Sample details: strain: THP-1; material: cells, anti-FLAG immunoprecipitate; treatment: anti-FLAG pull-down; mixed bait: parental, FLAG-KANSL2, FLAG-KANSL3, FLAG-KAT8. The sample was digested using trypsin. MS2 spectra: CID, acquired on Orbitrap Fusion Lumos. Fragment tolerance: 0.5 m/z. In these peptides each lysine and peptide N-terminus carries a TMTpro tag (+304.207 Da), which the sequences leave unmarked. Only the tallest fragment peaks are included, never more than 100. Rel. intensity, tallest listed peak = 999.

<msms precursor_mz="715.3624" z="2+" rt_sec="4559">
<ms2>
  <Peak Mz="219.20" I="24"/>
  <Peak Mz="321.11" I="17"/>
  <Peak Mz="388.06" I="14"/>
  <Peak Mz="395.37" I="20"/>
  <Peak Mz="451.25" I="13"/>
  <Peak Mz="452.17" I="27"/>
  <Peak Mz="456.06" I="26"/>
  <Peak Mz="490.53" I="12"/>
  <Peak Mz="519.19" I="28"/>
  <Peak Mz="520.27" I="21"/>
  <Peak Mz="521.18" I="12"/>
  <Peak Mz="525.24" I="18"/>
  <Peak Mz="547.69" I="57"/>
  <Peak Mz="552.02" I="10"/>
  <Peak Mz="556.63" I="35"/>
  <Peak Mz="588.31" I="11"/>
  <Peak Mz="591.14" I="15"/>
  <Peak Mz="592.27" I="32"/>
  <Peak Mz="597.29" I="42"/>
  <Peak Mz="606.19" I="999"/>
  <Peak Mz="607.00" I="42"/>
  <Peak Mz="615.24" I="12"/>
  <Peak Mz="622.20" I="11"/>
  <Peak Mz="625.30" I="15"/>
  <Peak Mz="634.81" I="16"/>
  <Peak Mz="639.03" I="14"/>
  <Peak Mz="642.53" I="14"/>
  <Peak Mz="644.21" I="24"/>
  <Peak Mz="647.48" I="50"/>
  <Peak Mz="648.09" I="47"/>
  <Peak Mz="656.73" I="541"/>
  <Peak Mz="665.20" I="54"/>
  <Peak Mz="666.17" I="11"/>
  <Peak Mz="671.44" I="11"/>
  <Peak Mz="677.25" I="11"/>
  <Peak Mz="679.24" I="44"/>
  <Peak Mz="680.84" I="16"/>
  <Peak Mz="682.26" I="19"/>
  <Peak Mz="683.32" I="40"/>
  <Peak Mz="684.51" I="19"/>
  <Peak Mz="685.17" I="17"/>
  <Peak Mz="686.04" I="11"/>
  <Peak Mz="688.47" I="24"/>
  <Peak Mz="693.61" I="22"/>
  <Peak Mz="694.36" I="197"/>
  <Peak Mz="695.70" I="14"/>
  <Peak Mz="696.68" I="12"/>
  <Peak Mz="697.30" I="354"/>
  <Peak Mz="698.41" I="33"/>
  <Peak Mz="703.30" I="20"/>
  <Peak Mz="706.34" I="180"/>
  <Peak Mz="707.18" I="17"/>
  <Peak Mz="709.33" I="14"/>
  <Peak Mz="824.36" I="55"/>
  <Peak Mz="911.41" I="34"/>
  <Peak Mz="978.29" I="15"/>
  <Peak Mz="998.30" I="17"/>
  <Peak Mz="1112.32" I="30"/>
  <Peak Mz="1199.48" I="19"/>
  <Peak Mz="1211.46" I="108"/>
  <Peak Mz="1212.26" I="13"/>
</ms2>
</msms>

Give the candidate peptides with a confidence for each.
M[Oxidation]SGDLSSNVTV 0.99

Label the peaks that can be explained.
219.20 y2
452.17 b1
519.19 y5
606.19 y6
607.00 y6 13C
683.32 a4
694.36 b4-NH3
706.34 prec-H2O++
824.36 b5
911.41 b6
1112.32 b8
1211.46 b9
1212.26 b9 13C

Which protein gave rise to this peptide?
Keratin, type II cytoskeletal 2 epidermal (KRT2, P35908), residues 491 to 501.